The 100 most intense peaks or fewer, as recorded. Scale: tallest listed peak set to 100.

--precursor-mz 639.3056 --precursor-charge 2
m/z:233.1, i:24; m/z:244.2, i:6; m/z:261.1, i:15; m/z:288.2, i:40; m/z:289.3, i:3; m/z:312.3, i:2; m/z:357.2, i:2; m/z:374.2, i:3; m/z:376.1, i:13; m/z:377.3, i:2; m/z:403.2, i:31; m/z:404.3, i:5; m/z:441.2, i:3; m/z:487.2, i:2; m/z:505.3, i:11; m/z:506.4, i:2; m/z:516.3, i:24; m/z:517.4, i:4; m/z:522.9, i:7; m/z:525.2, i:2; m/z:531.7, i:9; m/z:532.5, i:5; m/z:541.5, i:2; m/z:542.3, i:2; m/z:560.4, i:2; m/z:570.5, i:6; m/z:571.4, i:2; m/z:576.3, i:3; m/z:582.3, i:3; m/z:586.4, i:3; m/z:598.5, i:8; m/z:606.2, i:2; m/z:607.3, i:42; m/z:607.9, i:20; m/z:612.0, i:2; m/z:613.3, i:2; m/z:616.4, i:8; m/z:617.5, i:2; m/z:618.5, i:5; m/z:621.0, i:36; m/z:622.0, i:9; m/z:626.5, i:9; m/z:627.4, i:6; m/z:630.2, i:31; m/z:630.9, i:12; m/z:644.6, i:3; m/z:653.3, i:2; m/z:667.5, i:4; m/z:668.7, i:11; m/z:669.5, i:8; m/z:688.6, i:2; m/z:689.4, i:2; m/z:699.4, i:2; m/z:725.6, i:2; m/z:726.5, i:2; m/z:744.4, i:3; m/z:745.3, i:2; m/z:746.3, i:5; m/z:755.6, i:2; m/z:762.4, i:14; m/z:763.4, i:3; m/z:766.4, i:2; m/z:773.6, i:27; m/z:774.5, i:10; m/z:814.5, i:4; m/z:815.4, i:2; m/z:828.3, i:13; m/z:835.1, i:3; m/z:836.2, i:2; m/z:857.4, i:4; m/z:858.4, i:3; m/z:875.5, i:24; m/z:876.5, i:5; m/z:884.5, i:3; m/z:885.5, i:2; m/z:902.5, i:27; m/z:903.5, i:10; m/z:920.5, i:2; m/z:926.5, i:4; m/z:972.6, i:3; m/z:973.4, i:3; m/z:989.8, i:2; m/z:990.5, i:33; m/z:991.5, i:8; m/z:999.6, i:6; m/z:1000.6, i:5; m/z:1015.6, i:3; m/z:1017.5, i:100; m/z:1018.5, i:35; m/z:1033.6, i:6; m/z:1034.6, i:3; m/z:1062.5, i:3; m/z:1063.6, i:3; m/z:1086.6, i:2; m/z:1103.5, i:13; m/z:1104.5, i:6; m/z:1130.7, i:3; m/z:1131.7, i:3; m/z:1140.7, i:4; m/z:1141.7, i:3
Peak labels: y2 +IR (288.2), y3 +D (403.2), y4 +L (516.3), y6 +EQ (773.6), y7 +E (902.5), y8 +D (1017.5), y9 +I (1130.7), b2 +M[Oxidation]I (261.1), b3 +D (376.1), b4 +E (505.3), b6 +EQ (762.4), b7 +L (875.5), b8 +D (990.5), b9 +I (1103.5), y7-18 (884.5), y8-18 (999.6), b4-18 (487.2), b6-18 (744.4), b7-18 (857.4), b8-17 (973.4), b9-17 (1086.6), a2 (233.1), parent-18^2 (630.2), b3 M+1 (377.3), y3 M+1 (404.3), b4 M+1 (506.4), y4 M+1 (517.4), b6 M+1 (763.4), y6 M+1 (774.5), b7 M+1 (876.5), y7 M+1 (903.5), b8 M+1 (991.5), y8 M+1 (1018.5), b9 M+1 (1104.5), y9 M+1 (1131.7)
Call: M[Oxidation]IDEEQLDIR, very strong, 99%
Modifications: oxidation on M1
Explained intensity: 61%
Backbone bonds with an ion: 8 of 9
From protein: UPF0210 protein CD630_26260 (CD630_26260, Q182V9)
Precursor neutral mass: 1276.597 Da
Residues the ladder does not order: E5-Q6

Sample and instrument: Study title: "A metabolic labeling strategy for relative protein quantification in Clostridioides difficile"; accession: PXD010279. The specimen is from Clostridioides difficile 630. Experimental condition: strain: 630Δerm; material: cells; extract: cytosolic protein fraction; medium: brain heart infusion (BHI) complex medium; time: late exponential phase; internal standard: 15N-labelled cells grown on 15N-CDCM. The digesting enzyme was trypsin. Mass spectrometer: LTQ Orbitrap Velos. Fragmentation method: CID. The fragment scans are low resolution (about ±0.5 m/z).